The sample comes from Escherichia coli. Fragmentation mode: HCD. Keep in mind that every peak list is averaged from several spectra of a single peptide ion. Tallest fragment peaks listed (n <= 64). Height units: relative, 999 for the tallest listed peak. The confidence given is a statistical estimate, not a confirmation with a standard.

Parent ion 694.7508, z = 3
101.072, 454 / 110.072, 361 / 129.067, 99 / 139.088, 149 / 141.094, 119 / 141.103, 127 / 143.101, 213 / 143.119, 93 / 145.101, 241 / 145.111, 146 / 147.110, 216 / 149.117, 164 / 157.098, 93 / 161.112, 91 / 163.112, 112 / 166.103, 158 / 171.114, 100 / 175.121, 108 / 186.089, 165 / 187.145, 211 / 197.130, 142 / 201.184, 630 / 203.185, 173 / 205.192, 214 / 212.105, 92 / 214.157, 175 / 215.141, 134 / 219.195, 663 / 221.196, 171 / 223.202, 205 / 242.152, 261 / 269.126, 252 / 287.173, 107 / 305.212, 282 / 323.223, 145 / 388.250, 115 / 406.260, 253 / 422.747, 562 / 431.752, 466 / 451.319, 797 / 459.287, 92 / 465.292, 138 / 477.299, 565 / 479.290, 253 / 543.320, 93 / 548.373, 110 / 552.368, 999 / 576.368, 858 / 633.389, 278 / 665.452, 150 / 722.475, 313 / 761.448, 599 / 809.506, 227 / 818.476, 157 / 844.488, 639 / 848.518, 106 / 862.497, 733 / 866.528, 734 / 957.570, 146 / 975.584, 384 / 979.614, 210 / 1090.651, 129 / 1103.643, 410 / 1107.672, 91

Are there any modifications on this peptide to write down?
Yes. Mods: an iTRAQ 8-plex tag on the N-terminus and an iTRAQ 8-plex tag on K15.

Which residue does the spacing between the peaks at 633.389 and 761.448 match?
The step is 128.059; glutamine (Q) has residue mass 128.059 and matches it.

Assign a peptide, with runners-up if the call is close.
[iTRAQ8plex]-TAVGQTIQIGSGITK[iTRAQ8plex] (99%)

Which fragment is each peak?
451.319: y1+, 552.368: y2+, 665.452: y3+, 722.475: y4+, 809.506: y5+, 866.528: y6+, 979.614: y7+, 1107.672: y8+, 406.260: b1+, 477.299: b2+, 576.368: b3+, 633.389: b4+, 761.448: b5+, 862.497: b6+, 975.584: b7+, 1103.643: b8+, 848.518: y6-H2O+, 1090.651: y8-NH3+, 459.287: b2-H2O+, 844.488: b6-H2O+, 957.570: b7-H2O+, 548.373: a3+, 143.119: internal-AV-CO, 157.098: internal-VG, 171.114: internal-AV, 186.089: internal-GQ, 187.145: internal-TI-CO, 197.130: internal-TI-H2O, 214.157: internal-IQ-CO, 215.141: internal-TI, 242.152: internal-IQ, 101.072: immonium Q, 305.212: tag ion

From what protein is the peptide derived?
Cell division protein FtsZ (ftsZ, P0A9A6), residues 52 to 66.

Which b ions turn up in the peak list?
b1, b2, b3, b4, b5, b6, b7 and b8.

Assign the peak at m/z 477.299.
m/z 477.299, ion b2+, the first 2 residues (TA), charge 1+.